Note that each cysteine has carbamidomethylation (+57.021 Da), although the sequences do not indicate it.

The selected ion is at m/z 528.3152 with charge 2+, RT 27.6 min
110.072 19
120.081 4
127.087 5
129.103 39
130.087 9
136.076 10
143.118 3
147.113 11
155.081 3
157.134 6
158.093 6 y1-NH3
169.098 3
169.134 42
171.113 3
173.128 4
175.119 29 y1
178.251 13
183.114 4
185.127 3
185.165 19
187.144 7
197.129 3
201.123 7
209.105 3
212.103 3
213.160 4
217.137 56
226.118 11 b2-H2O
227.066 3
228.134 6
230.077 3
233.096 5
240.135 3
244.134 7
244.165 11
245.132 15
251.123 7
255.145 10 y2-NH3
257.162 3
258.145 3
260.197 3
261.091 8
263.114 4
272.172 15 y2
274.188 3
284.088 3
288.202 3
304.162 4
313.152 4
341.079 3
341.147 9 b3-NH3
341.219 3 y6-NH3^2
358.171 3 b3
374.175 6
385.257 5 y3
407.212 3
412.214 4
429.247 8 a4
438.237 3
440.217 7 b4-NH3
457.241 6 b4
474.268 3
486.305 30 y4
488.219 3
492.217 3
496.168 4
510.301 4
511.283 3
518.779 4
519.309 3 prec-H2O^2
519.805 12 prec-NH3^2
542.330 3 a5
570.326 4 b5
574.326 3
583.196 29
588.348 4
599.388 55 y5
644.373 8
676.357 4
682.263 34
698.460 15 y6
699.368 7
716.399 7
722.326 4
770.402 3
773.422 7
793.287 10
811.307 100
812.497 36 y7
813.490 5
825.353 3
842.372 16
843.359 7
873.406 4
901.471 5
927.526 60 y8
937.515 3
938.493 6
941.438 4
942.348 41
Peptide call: KDNVITIPR (prob. 50%) or KDNVLTIPR (prob. 50%)
Neutral mass: 1054.616 Da

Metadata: The sample was sourced from Moorella thermoacetica ATCC 39073. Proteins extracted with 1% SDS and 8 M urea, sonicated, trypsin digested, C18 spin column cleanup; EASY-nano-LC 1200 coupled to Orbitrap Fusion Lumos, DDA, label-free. Experimental condition: strain: ATCC 39073. Enzyme: trypsin. Fragmentation by HCD; spectra measured on Orbitrap Fusion Lumos.